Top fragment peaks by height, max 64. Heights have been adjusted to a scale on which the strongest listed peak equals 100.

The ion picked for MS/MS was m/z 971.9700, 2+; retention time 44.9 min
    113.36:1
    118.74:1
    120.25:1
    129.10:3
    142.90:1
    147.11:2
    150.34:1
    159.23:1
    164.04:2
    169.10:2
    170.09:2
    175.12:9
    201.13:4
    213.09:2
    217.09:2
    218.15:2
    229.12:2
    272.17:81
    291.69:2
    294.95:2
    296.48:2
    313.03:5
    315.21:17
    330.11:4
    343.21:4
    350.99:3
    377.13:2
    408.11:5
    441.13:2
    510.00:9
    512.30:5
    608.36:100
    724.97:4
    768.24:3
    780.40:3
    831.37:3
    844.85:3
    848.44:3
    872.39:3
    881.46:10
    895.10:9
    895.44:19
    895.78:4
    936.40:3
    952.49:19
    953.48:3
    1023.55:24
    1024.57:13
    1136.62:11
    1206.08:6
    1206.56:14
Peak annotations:
175.12: y1
272.17: y2
343.21: y3
608.36: y6
780.40: y8
881.46: y9
952.49: y10
1136.62: y12
217.09: b2
330.11: b3-18
169.10: internal PA
201.13: internal DL-28
213.09: internal DP
229.12: internal DL
Candidate sequences:
- DTMSSGDLLAATGDPPAAPR, 0.90
PTMs: none
Monoisotopic mass: 1941.9102 Da
Bond coverage: 9 of 19
Protein: Regulator of G-protein signaling 3 (RGS3, P49796)
Position in protein: 832-851
Measured neutral mass: 1941.925 Da

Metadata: The sample under study is from Homo sapiens. Ions fragmented via HCD.